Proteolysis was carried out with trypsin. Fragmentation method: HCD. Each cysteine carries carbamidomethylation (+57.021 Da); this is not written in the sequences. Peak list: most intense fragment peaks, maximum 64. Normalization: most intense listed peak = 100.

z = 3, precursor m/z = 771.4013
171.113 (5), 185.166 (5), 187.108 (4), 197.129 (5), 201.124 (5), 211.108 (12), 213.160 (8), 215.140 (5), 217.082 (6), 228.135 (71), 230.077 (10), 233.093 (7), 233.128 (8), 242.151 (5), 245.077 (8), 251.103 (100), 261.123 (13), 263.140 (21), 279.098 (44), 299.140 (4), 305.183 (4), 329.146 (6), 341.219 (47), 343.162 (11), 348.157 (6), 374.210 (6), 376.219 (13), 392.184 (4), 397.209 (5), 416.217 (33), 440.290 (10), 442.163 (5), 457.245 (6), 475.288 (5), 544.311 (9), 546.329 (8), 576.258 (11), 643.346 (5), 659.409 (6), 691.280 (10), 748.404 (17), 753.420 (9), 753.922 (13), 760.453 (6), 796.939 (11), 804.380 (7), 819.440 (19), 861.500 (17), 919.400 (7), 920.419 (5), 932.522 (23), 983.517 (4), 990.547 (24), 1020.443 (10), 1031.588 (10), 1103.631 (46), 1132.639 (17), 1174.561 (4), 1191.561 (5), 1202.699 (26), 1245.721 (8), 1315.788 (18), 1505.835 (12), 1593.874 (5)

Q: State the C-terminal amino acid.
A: Residue: lysine (K).

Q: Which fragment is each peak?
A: 416.217 is y4, 544.311 is y5 +K, 748.404 is y7 +GF, 819.440 is y8 +A, 932.522 is y9 +L, 1031.588 is y10 +V, 1132.639 is y11 +T, 1245.721 is y12 +L, 1505.835 is y14 +PY, 753.420 is y14++, 796.939 is y15++ +S, 279.098 is b2 +DY, 392.184 is b3 +L, 251.103 is a2, 242.151 is int LAG, 329.146 is int NDV, 343.162 is int LND, 348.157 is int SPY, 374.210 is int PYL, 753.922 is y14++ isotope

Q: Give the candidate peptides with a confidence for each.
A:
* DYLNDVSPYLTVLAGFKPGDK | confident
Probable co-eluting peptide: VQLVIETTLAVAGTK/2 at m/z 771.96, with 228.135 is b2, 305.183 is y3, 341.219 is b3, 376.219 is y4, 440.290 is b4, 475.288 is y5, 546.329 is y6, 659.409 is y7, 760.453 is y8, 861.500 is y9, 990.547 is y10, 1103.631 is y11, 1202.699 is y12, 1315.788 is y13